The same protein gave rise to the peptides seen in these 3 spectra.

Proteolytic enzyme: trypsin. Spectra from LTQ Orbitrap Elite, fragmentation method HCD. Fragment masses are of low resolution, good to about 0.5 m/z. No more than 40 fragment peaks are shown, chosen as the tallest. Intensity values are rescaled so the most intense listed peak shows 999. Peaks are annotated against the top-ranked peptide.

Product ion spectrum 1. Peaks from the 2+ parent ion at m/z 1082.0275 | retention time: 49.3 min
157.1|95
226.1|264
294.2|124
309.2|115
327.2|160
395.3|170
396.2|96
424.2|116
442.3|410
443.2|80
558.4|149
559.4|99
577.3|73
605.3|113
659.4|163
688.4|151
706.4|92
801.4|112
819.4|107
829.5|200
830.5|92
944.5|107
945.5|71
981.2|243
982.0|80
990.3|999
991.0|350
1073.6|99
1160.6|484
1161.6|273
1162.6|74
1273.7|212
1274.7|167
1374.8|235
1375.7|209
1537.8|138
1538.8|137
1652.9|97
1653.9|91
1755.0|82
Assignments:
  294.2 y2
  395.3 y3
  558.4 y4
  659.4 y5
  829.5 y7
  944.5 y8
  1073.6 y9
  1160.6 y10
  1273.7 y11
  1374.8 y12
  1537.8 y13
  1652.9 y14
  990.3 y18^2
  981.2 y18-H2O^2
  157.1 a2
  830.5 y7+i
  945.5 y8+i
  1161.6 y10+i
  1274.7 y11+i
  1375.7 y12+i
  1538.8 y13+i
  1653.9 y14+i
Candidate peptides:
1) AIPGATDYTISEDGLTYTFK, 0.99

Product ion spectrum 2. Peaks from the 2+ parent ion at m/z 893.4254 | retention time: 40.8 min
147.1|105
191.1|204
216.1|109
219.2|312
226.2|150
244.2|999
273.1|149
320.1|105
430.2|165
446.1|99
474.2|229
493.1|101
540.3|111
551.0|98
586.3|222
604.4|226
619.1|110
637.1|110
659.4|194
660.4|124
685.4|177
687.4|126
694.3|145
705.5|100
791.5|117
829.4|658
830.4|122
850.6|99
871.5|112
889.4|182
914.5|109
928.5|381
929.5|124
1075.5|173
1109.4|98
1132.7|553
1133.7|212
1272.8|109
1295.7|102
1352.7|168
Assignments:
  147.1 y1
  244.2 y2
  430.2 y4
  659.4 y6
  829.4 y8
  928.5 y9
  1075.5 y10
  1132.7 y11
  1295.7 y12
  1352.7 y13
  219.2 b2
  320.1 b3
  226.2 y2-H2O
  474.2 b5-NH3
  694.3 b7-NH3
  191.1 a2
  830.4 y8+i
  929.5 y9+i
  1133.7 y11+i
Candidate peptides:
1) FATNGYGFVGLNDADPK, 0.99

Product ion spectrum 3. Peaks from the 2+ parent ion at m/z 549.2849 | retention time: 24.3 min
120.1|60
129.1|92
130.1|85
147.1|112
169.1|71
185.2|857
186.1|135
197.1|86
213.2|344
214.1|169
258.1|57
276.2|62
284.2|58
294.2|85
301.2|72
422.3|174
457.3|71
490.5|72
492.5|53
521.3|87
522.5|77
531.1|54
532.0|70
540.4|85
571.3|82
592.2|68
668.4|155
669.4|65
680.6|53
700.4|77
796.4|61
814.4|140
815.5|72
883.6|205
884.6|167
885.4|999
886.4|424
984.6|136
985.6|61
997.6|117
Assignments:
  147.1 y1
  294.2 y2
  457.3 y3
  571.3 y4
  700.4 y5
  814.4 y6
  885.4 y7
  984.6 y8
  213.2 b2
  284.2 b3
  129.1 y1-H2O
  276.2 y2-H2O
  796.4 y6-H2O
  185.2 a2
  540.4 prec-H2O^2
  120.1 imm. F
  815.5 y6+i
  886.4 y7+i
  985.6 y8+i
Candidate peptides:
1) LVANENYFK, 0.99

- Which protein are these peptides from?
  Extracellular solute-binding protein family 5 (Ccel_1768, B8I2X6, Ruminiclostridium cellulolyticum).

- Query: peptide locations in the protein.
  AIPGATDYTISEDGLTYTFK (115-134), LVANENYFK (263-271), FATNGYGFVGLNDADPK (324-340).

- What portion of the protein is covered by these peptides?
  8% (46 of 579 residues).